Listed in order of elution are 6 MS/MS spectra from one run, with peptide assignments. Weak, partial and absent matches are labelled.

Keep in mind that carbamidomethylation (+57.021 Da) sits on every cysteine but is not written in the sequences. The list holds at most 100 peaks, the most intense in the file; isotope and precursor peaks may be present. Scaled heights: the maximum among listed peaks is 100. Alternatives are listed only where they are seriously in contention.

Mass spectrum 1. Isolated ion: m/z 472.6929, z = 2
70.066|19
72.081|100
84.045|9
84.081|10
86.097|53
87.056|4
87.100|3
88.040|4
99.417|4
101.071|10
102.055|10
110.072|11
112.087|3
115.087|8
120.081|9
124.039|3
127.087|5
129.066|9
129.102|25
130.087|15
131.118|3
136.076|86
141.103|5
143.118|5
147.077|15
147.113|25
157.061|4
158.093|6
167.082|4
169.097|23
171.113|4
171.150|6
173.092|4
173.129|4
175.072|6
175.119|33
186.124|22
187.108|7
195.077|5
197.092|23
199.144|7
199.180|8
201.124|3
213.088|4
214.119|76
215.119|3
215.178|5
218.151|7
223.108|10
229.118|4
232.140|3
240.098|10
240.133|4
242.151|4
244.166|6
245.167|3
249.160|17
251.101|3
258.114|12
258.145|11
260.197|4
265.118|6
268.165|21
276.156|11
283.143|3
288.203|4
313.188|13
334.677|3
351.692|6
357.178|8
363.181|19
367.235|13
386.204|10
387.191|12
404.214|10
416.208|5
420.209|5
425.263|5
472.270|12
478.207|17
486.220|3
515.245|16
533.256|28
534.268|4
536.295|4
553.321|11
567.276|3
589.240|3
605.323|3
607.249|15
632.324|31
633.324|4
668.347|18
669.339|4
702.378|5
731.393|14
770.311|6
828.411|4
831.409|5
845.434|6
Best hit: SSYEDMGR - 95%
Modified residues: none
Elemental formula: C37H57N11O16S
Intensity explained: 20%
Bond coverage: 6 of 7
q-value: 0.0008
Peptide ends: one end was not made by the enzyme
Identified fragments: immonium Y at 136.076, y1 at 175.119, y3 at 363.181, y4 at 478.207, a2 at 147.077, y5 at 607.249, immonium E at 102.055, immonium E-H2O at 84.045, b2 at 175.072, y6 at 770.311, y1-NH3 at 158.093, b2-H2O at 157.061, immonium D at 88.040, immonium R-NH3 at 112.087, y2 at 232.140, y5-H2O at 589.240

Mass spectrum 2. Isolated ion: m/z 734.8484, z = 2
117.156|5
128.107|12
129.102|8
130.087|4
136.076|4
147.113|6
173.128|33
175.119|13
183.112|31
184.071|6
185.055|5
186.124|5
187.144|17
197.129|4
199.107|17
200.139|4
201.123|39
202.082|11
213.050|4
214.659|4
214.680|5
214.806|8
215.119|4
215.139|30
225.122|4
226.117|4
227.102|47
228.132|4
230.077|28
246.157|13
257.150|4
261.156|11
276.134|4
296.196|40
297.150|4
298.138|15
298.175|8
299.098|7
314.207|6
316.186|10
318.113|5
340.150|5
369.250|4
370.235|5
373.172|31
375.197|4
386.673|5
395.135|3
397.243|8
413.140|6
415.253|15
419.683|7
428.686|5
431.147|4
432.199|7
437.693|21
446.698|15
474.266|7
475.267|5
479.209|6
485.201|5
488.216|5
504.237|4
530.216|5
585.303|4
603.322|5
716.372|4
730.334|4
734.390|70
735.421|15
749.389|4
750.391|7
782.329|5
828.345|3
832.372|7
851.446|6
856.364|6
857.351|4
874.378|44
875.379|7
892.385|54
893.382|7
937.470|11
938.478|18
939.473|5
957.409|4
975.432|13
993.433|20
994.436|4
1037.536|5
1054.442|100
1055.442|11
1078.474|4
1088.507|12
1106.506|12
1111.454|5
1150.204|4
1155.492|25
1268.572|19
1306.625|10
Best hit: NDSNVSTFQNVNK selected as M+2 - 75%; alternatively something unlisted - 25%
Identified fragments: b2 at 230.077, b9 at 993.433, y8+i at 938.478, b9-H2O at 975.432, y2 at 261.156, y8 at 937.470, a2 at 202.082, y1-H2O at 129.102, y6+i at 750.391, b3-H2O at 299.098, y4 at 474.266, y1 at 147.113, b4-H2O at 413.140, b5 at 530.216, b9+i at 994.436, b4 at 431.147, y5-NH3 at 585.303, y1-NH3 at 130.087, y6²⁺ at 375.197, y6 at 749.389, b2-NH3 at 213.050

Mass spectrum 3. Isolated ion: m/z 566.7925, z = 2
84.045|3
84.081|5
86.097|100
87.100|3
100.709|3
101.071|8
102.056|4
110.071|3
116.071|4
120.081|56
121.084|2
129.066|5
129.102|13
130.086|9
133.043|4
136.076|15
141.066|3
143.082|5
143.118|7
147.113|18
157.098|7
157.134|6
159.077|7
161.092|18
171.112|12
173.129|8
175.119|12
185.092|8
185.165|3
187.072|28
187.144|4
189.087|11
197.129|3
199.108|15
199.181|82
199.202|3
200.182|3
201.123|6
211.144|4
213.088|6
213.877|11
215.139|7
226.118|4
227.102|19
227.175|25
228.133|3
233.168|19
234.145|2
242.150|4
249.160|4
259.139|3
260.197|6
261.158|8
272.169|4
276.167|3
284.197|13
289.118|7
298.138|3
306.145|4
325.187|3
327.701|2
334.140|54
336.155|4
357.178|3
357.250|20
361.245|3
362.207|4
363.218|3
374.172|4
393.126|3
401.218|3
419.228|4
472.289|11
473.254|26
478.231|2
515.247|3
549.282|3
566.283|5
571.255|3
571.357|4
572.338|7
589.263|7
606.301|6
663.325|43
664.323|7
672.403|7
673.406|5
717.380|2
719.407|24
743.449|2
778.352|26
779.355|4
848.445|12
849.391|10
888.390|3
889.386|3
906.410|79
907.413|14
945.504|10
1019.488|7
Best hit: LLGADGGCITR - 99%
Modified residues: only the fixed ones
Elemental formula: C46H81N15O16S
Intensity explained: 41%
Bond coverage: 9 of 10
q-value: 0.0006
Peptide ends: one end was not made by the enzyme
Identified fragments: immonium L/I at 86.097, a2 at 199.181, y9 at 906.410, y6 at 663.325, y7 at 778.352, b2 at 227.175, y9+i at 907.413, b3 at 284.197, y1 at 175.119, y8 at 849.391, y6+i at 664.323, y10 at 1019.488, y5 at 606.301, LGA internal at 242.150, immonium C(cam) at 133.043, y7+i at 779.355, immonium L/I+i at 87.100, a2+i at 200.182, y4 at 549.282, y9-NH3 at 889.386, y2 at 276.167, y2-NH3 at 259.139, LGAD internal at 357.178

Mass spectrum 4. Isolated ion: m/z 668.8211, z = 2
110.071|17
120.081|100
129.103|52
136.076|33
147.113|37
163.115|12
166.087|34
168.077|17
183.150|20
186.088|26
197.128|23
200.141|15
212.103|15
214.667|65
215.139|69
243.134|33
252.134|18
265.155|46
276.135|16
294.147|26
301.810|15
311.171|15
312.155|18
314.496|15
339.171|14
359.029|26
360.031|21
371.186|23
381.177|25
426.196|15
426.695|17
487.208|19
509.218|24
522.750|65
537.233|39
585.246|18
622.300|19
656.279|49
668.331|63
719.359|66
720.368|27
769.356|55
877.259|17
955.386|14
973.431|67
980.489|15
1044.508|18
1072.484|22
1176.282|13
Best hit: FGENHAIM[Oxidation]GVVF - 99%
Modified residues: oxidation on M8
Elemental formula: C61H89N15O17S
Intensity explained: 29%
Bond coverage: 6 of 11
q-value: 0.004
Protein's organism: Mus musculus
Peptide ends: one end was not made by the enzyme
Identified fragments: immonium F at 120.081, b9 at 973.431, b7 at 769.356, b6 at 656.279, y2 at 265.155, y1 at 166.087, b10 at 1072.484, b9²⁺ at 487.208, b5 at 585.246, immonium H at 110.071

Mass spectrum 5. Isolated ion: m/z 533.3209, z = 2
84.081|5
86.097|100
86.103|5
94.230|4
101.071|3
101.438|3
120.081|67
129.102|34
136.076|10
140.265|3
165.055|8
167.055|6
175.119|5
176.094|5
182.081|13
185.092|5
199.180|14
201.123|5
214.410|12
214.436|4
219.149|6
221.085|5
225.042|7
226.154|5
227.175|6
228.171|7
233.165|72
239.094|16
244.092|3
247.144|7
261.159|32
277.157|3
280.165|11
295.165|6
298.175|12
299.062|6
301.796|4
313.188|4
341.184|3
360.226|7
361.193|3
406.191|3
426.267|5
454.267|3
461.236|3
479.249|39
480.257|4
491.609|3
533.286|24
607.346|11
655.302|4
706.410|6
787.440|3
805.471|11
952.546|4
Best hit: LFVVKPSLY - 99%
Modified residues: none
Elemental formula: C54H84N10O12
Intensity explained: 69%
Bond coverage: 7 of 8
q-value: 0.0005
Protein's organism: Mus musculus
Peptide ends: one end was not made by the enzyme
Identified fragments: immonium L/I at 86.097, a2 at 233.165, immonium F at 120.081, y4 at 479.249, b2 at 261.159, y1 at 182.081, PSL internal at 298.175, PSL-H2O internal at 280.165, y7 at 805.471, y5 at 607.346, immonium Y at 136.076, VK internal at 228.171, FV internal at 247.144, b3 at 360.226, y2 at 295.165, y6 at 706.410, FV-CO internal at 219.149, PS internal at 185.092, SL internal at 201.123, KP internal at 226.154, immonium K-NH3 at 84.081, KPSL internal at 426.267, y4+i at 480.257, KPS internal at 313.188, y8 at 952.546, y4-H2O at 461.236

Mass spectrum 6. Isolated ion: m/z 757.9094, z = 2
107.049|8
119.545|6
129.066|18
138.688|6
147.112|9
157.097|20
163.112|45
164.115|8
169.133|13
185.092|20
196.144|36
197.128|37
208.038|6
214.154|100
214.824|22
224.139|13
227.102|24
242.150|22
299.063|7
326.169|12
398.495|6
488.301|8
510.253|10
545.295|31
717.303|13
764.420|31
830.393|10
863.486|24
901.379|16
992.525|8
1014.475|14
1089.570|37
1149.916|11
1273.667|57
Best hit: QIPSPEVFEDLIK - 99%
Modified residues: none
Elemental formula: C70H111N15O22
Intensity explained: 62%
Bond coverage: 7 of 12
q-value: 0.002
Peptide ends: one end was not made by the enzyme
Identified fragments: a2 at 214.154, y11 at 1273.667, y9 at 1089.570, y9²⁺ at 545.295, y6 at 764.420, PE internal at 227.102, y7 at 863.486, b2 at 242.150, PS internal at 185.092, PS-CO internal at 157.097, b2-H2O at 224.139, PEVFED internal at 717.303, PEV internal at 326.169, PSPEV internal at 510.253, y1 at 147.112, y8 at 992.525, y4 at 488.301

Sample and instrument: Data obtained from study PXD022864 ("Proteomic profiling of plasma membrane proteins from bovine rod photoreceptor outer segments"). Species listed for the study: Bos taurus and Mus musculus. Experimental condition: material: retina serial section; section number: 3. Enzyme: trypsin. Spectra were recorded on Q Exactive HF using HCD fragmentation.